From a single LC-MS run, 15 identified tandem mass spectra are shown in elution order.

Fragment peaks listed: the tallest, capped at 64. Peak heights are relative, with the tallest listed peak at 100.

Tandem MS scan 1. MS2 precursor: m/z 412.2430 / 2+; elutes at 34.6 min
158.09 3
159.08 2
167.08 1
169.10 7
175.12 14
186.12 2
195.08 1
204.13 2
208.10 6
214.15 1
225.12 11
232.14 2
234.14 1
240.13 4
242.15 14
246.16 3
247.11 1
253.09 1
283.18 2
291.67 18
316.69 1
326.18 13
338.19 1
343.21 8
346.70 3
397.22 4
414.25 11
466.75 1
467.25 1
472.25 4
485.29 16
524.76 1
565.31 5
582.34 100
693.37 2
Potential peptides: {"IQPAAPAR": 0.90}
Modified residues: none; Molecular formula: C36H62N12O10; Monoisotopic mass: 822.4712 Da; Error: +0.3 ppm; Neutral mass: 822.471 Da
Peak identities:
582.34  y6
291.67  y6++
485.29  y5
175.12  y1
242.15  b2
326.18  y3-NH3
225.12  b2-NH3
414.25  y4
343.21  y3
169.10  int. PA
565.31  y6-NH3
240.13  int. PAA
397.22  y4-NH3
246.16  y2
158.09  y1-NH3
693.37  y7-NH3
214.15  a2

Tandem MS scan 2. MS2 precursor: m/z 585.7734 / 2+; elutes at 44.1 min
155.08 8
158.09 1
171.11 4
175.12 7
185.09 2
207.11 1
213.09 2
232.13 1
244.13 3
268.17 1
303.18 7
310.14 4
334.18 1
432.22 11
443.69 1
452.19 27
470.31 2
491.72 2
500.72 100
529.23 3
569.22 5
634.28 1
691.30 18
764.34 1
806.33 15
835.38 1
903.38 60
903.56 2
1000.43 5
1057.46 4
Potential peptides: {"LGPPDGSDEGAR": 0.99}
Modified residues: none; Molecular formula: C47H75N15O20; Monoisotopic mass: 1169.5313 Da; Error: +0.8 ppm; Neutral mass: 1169.532 Da
Peak identities:
500.72  y10++
903.38  y9
452.19  y9++
691.30  y7
806.33  y8
432.22  y4
155.08  int. GP
175.12  y1
303.18  y3
569.22  int. PPDGSD
1000.43  y10
171.11  b2
1057.46  y11
310.14  int. PPD
529.23  y11++
185.09  int. PD-CO
491.72  y10-H2O++
213.09  int. PD
634.28  y6
268.17  b3
158.09  y1-NH3

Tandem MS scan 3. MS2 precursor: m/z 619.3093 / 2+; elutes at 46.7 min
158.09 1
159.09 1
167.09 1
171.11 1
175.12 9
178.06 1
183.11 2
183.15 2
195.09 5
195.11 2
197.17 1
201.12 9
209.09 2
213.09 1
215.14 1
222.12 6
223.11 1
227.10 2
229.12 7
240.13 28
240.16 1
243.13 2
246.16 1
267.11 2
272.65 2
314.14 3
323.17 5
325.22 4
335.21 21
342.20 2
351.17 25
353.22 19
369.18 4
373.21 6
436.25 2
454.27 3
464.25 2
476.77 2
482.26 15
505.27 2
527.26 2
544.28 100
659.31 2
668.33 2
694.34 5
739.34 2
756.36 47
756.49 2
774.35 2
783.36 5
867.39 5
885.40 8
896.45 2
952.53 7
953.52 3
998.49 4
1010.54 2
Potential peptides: {"[-17.0265]-QKIEPDPSNAR": 0.99}
Modified residues: cyclisation to pyroglutamate on the N-terminus; Molecular formula: C52H84N16O19; Monoisotopic mass: 1236.6099 Da; Error: -4.7 ppm; Neutral mass: 1236.604 Da
Peak identities:
544.28  y5
756.36  y7
240.13  b2
335.21  b3-H2O
353.22  b3
482.26  b4
175.12  y1
885.40  y8
222.12  b2-H2O
867.39  y8-H2O
694.34  b6
325.22  a3
998.49  y9
454.27  a4
527.26  y5-NH3
464.25  b4-H2O
272.65  y5++
243.13  int. IE
227.10  int. EP
739.34  y7-NH3
659.31  y6
209.09  int. EP-H2O
215.14  int. IE-CO
246.16  y2
213.09  int. PD
223.11  b2-NH3
158.09  y1-NH3

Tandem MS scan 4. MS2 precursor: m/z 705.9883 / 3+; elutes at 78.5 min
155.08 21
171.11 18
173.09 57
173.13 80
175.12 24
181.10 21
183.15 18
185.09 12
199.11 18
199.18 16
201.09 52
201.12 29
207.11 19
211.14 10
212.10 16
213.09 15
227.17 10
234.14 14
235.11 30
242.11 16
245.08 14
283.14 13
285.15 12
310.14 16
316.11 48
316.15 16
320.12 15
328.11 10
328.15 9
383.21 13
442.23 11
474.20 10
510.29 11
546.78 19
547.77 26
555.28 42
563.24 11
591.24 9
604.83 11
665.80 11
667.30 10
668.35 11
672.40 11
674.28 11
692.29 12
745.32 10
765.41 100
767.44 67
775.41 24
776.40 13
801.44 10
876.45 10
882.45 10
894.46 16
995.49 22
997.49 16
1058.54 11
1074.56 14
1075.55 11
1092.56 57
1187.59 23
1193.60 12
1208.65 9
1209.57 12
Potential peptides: {"AEDFGATAC[+57.0215]TPTEPISGTYK": 0.99}
Modified residues: carbamidomethylation on C9; Molecular formula: C91H138N22O34S; Monoisotopic mass: 2114.9467 Da; Error: -1.7 ppm; Neutral mass: 2114.943 Da
Peak identities:
765.41  y7
1092.56  y10
173.09  a2
201.09  b2
316.11  b3
555.28  y5
995.49  y9
546.78  y10++
310.14  int. PTE-H2O
894.46  y8
320.12  int. DFG
1074.56  y10-H2O
383.21  y7++
692.29  b7
1193.60  y11
1075.55  y10-NH3
674.28  b7-H2O
668.35  y6
745.32  b8-H2O
876.45  y8-H2O
328.15  int. PTE
591.24  b6

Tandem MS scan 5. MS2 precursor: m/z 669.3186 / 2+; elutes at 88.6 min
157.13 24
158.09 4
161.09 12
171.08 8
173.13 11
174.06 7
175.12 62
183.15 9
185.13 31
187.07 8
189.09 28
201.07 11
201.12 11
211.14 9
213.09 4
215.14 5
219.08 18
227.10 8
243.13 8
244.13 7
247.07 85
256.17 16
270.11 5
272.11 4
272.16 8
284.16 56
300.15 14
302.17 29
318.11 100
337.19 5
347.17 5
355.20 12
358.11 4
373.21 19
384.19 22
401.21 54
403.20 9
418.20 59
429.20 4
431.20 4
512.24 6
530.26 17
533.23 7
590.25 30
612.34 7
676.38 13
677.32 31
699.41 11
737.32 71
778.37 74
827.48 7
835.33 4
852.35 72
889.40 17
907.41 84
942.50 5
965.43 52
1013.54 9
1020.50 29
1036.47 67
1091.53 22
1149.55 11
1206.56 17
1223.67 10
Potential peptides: {"TSIALDFGDAGDR": 0.99}
Modified residues: none; Molecular formula: C56H88N16O22; Monoisotopic mass: 1336.6259 Da; Error: -2.4 ppm; Neutral mass: 1336.623 Da
Peak identities:
852.35  y8
737.32  y7
1036.47  y10
175.12  y1
418.20  y4
284.16  b3-H2O
965.43  y9
185.13  int. IA
590.25  y6
302.17  b3
189.09  b2
157.13  int. IA-CO
373.21  b4
300.15  int. ALD
161.09  a2
355.20  b4-H2O
1149.55  y11
201.12  int. SI
173.13  int. SI-CO
171.08  b2-H2O
187.07  int. DA
272.16  int. SIA
533.23  y5
347.17  y3
158.09  y1-NH3
835.33  y8-NH3
Further peaks fit a co-eluting peptide: MDALETFEPER (2+), giving b2 247.07, b3 318.11, y3 401.21, b4 431.20, y4 530.26, y6 778.37, y7 907.41, y8 1020.50, y9 1091.53, y10 1206.56

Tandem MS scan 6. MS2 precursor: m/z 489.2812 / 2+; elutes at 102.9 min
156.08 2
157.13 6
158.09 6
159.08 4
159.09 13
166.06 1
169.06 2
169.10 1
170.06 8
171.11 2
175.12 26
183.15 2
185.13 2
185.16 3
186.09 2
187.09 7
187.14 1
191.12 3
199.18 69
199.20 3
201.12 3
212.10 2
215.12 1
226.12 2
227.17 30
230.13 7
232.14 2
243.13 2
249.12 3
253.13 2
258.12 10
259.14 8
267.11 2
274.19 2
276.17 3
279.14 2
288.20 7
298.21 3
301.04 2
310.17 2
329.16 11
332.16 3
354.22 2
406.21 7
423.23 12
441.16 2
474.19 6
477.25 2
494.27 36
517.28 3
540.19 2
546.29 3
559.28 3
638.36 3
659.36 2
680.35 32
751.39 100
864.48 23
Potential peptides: {"ILAWAFTR": 0.99}
Modified residues: none; Molecular formula: C48H72N12O10; Monoisotopic mass: 976.5494 Da; Error: -1.6 ppm; Neutral mass: 976.548 Da
Peak identities:
751.39  y6
199.18  a2
494.27  y4
680.35  y5
227.17  b2
175.12  y1
864.48  y7
159.09  immonium W
423.23  y3
329.16  int. AWA
258.12  int. AW
259.14  y2-NH3
230.13  int. AW-CO
406.21  y3-NH3
157.13  int. LA-CO
158.09  y1-NH3
298.21  b3
249.12  int. FT
276.17  y2
332.16  y5-NH3++
185.13  int. LA
477.25  y4-NH3

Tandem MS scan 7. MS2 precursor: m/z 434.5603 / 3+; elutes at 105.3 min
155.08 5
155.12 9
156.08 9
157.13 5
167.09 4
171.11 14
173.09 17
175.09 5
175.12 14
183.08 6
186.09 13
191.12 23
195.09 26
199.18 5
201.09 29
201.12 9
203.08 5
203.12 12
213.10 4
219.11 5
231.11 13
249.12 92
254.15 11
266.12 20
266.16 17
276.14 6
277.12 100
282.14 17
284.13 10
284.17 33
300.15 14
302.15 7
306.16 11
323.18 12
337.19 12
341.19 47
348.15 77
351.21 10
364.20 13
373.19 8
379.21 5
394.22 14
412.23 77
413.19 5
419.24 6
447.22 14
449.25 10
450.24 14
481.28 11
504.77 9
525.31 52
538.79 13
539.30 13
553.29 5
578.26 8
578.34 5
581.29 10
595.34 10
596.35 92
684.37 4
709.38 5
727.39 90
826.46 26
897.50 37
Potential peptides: {"GAFEAVMALAGHK": 0.99}
Modified residues: none; Molecular formula: C58H92N16O16S; Monoisotopic mass: 1300.6598 Da; Error: -0.6 ppm; Neutral mass: 1300.659 Da
Peak identities:
596.35  y6
727.39  y7
348.15  int. AFE
412.23  y4
525.31  y5
341.19  y3
897.50  y9
284.17  y2
826.46  y8
266.12  int. AGH
282.14  int. EAV-H2O
266.16  y2-H2O
300.15  int. EAV
394.22  y4-H2O
447.22  int. FEAV
364.20  y7++
323.18  y3-H2O
449.25  y9++
504.77  y10-H2O++
373.19  int. AVMA
302.15  int. AVM
276.14  b3
379.21  int. LAGH

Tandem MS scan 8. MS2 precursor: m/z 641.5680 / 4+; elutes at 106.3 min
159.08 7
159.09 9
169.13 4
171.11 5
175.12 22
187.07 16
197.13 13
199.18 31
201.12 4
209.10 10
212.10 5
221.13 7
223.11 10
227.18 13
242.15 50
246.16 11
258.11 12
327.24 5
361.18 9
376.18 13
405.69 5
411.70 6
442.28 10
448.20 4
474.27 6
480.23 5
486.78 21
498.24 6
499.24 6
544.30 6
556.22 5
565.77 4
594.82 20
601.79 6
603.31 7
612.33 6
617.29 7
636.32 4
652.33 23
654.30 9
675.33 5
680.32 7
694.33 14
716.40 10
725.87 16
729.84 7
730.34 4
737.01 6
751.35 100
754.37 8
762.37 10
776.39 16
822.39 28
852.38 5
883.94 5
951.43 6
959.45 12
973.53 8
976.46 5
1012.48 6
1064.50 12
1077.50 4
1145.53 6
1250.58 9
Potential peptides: {"GALIGEAGELEHGALWHAPGGYAMR": 0.90}
Modified residues: none; Molecular formula: C114H171N33O33S; Monoisotopic mass: 2562.2438 Da; Error: -0.3 ppm; Neutral mass: 2562.243 Da
Peak identities:
751.35  y7
242.15  b3
822.39  y8
175.12  y1
376.18  y7++
258.11  int. GEA
959.45  y9
762.37  y14++
159.09  immonium W
654.30  y6
737.01  y21+++
411.70  y8++
1145.53  y10
976.46  y18++
480.23  y9++
212.10  int. PGG
Further peaks fit a co-eluting peptide: AHEALGGDTVGSLLELDAR (3+), giving b2 209.10, y2 246.16, y3 361.18, y4 474.27, y5 603.31, y6 716.40, b9 852.38, y9 973.53

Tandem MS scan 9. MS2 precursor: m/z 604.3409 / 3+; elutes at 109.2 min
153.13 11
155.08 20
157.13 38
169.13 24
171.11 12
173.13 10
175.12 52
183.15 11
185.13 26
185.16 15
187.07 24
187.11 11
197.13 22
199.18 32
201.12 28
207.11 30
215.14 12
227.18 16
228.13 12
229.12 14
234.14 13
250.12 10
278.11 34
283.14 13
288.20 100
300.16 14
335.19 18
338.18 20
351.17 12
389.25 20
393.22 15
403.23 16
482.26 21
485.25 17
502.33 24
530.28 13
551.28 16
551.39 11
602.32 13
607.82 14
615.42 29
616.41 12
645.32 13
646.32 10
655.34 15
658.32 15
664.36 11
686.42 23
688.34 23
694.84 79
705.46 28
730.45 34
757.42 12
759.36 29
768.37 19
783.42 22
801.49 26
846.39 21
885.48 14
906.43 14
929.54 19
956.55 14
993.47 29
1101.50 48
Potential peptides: {"LLKPVPGISFNYFTSK": 0.99}
Modified residues: none; Molecular formula: C88H135N19O22; Monoisotopic mass: 1810.0029 Da; Error: -1.1 ppm; Neutral mass: 1810.001 Da
Peak identities:
199.18  a2
759.36  y6
993.47  y8
705.46  b7
169.13  b3-H2O++
482.26  y4
335.19  y3
227.18  b2
906.43  y7
645.32  y5
234.14  y2
551.39  b5
Further peaks fit a co-eluting peptide: TVHFIGAGPGAADLLTLR (3+), giving y1 175.12, b2 201.12, y2 288.20, b3 338.18, y3 389.25, b4 485.25, y4 502.33, y5 615.42, y6 730.45, y9 929.54

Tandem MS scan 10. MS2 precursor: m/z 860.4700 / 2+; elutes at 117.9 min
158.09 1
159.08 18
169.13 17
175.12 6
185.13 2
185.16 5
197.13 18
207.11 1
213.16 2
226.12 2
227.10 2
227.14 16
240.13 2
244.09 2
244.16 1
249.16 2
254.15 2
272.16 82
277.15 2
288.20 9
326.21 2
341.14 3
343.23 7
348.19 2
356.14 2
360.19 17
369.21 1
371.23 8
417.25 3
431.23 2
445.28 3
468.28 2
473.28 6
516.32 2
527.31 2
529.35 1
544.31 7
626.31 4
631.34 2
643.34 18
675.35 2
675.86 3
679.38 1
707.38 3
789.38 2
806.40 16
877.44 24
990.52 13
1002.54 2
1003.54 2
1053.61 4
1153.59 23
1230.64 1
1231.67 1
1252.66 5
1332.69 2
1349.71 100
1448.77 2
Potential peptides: {"SALVPVYLAYPEELR": 0.99}
Modified residues: none; Molecular formula: C81H126N18O23; Monoisotopic mass: 1718.9243 Da; Error: +0.7 ppm; Neutral mass: 1718.925 Da
Peak identities:
1349.71  y11
272.16  b3
877.44  y7
1153.59  y9
197.13  int. VP
643.34  y5
159.08  b2
169.13  int. VP-CO
360.19  int. PVY
806.40  y6
990.52  y8
288.20  y2
371.23  b4
544.31  int. PVYLA
343.23  a4
175.12  y1
473.28  int. PVYL
185.16  int. LV-CO
1252.66  y10
626.31  y5-NH3
417.25  y3
707.38  int. PVYLAY
356.14  int. PEE
227.10  int. PE
348.19  int. YLA
1332.69  y11-NH3
1448.77  y12
468.28  b5
213.16  int. LV
249.16  int. YL-CO
277.15  int. YL
789.38  y6-NH3
254.15  b3-H2O
185.13  int. AL
244.16  a3
158.09  y1-NH3

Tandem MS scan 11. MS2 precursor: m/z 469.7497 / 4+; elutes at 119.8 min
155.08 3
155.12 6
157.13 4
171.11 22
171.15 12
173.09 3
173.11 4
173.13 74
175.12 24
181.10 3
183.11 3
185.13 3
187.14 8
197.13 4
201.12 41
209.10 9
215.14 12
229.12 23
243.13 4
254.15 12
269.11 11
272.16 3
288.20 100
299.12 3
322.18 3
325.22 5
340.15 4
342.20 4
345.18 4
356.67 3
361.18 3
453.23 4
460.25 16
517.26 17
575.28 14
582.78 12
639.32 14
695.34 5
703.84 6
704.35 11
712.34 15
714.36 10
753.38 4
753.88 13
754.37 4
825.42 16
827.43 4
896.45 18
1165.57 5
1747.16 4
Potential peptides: {"GLTVVEIMHAIHDGDIR": 0.99}
Modified residues: none; Molecular formula: C81H134N24O25S; Monoisotopic mass: 1874.9673 Da; Error: +1.3 ppm; Neutral mass: 1874.970 Da
Peak identities:
288.20  y2
173.13  int. TV-CO
201.12  int. TV
175.12  y1
229.12  int. VE
171.11  b2
896.45  y8
517.26  y9++
825.42  y7
460.25  y4
712.34  y6
639.32  y11++
575.28  y5
215.14  int. LT
582.78  y10++
254.15  b3-H2O
269.11  int. MH
209.10  int. HA
187.14  int. LT-CO
703.84  y12++
197.13  int. LT-H2O
345.18  y9+++
157.13  int. AI-CO
243.13  int. EI
342.20  int. VEI
753.38  y13++
453.23  int. IMHA
322.18  int. HAI
183.11  int. TV-H2O
356.67  y6++
272.16  b3
185.13  int. AI

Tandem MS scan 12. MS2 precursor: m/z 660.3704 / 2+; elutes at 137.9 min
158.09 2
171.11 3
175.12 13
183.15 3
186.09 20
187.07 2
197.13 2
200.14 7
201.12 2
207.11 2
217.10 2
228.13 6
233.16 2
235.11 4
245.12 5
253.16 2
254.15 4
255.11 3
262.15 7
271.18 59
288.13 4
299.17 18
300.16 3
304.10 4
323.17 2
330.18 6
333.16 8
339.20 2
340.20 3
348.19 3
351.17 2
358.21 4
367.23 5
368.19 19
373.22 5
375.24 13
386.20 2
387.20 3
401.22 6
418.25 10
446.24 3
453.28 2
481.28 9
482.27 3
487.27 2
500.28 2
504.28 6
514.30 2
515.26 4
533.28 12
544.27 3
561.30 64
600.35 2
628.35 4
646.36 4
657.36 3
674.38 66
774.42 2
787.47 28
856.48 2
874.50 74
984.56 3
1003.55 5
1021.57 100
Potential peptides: {"AGGIFSILGELSR": 0.99}
Modified residues: none; Molecular formula: C59H98N16O18; Monoisotopic mass: 1318.7245 Da; Error: +1.3 ppm; Neutral mass: 1318.726 Da
Peak identities:
1021.57  y9
874.50  y8
674.38  y6
561.30  y5
271.18  a4
787.47  y7
186.09  b3
299.17  b4
375.24  y3
175.12  y1
418.25  a5
262.15  y2
504.28  y4
228.13  int. GGI
330.18  int. IFS-H2O
245.12  y2-NH3
1003.55  y9-H2O
235.11  int. FS
515.26  b6-H2O
358.21  y3-NH3
628.35  b7-H2O
300.16  int. LGE
446.24  b5
348.19  int. IFS
657.36  y6-NH3
171.11  int. GI
544.27  y5-NH3
158.09  a3
201.12  int. SI
856.48  y8-H2O
187.07  int. GE
217.10  int. FS-H2O
207.11  int. FS-CO

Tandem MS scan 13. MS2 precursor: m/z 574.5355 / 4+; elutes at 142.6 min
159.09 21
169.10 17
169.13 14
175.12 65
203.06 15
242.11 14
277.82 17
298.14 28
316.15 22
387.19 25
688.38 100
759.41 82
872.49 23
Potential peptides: {"DSLAAAAGSGFSTATDLADWLVR": 0.90}
Modified residues: none; Molecular formula: C100H155N27O35; Monoisotopic mass: 2294.1179 Da; Error: -2.2 ppm; Neutral mass: 2294.113 Da
Peak identities:
688.38  y5
759.41  y6
175.12  y1
298.14  b3-H2O
387.19  b4
872.49  y7
316.15  b3
159.09  immonium W
203.06  b2

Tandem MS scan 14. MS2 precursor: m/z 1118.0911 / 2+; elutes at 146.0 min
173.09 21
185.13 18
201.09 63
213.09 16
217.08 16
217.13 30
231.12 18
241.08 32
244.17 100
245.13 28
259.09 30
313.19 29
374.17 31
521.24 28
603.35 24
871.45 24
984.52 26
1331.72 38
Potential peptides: {"LAQPFEFAYALLALQEADPK": 0.90}
Modified residues: none; Molecular formula: C106H159N23O30; Monoisotopic mass: 2234.1623 Da; Error: +2.4 ppm; Neutral mass: 2234.168 Da
Peak identities:
244.17  y2
201.09  int. EA
1331.72  y12
374.17  int. PFE
217.13  int. PF-CO
313.19  b3
245.13  int. PF
521.24  int. PFEF
871.45  y8
173.09  int. EA-CO
185.13  b2
213.09  int. DP

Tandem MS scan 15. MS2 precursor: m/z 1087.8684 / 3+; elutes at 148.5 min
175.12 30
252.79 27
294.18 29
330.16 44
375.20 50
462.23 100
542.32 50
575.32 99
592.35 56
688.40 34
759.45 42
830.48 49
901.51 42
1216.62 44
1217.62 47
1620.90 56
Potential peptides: {"VETLVADGQTC[+57.0215]AAGDTLMVIEGEAAAILSAER": 0.90}
Modified residues: carbamidomethylation on C11; Molecular formula: C136H229N37O51S2; Monoisotopic mass: 3260.5905 Da; Error: -2.2 ppm; Neutral mass: 3260.583 Da
Peak identities:
462.23  y4
575.32  y5
375.20  y3
542.32  b5
830.48  y8
1217.62  y12 13C
1216.62  y12
330.16  b3
901.51  y9
759.45  y7
688.40  y6
175.12  y1

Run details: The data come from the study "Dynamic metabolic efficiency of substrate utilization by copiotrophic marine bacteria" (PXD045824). The study's record names Alteromonas macleodii and Ruegeria pomeroyi DSS-3. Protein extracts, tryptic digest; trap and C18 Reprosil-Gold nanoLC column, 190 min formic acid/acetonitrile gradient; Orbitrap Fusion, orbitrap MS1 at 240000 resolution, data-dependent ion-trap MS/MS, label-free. Conditions of this sample: strain: DSS-3; material: cells; medium: acetate. Digested with trypsin. Instrument of acquisition: Orbitrap Fusion.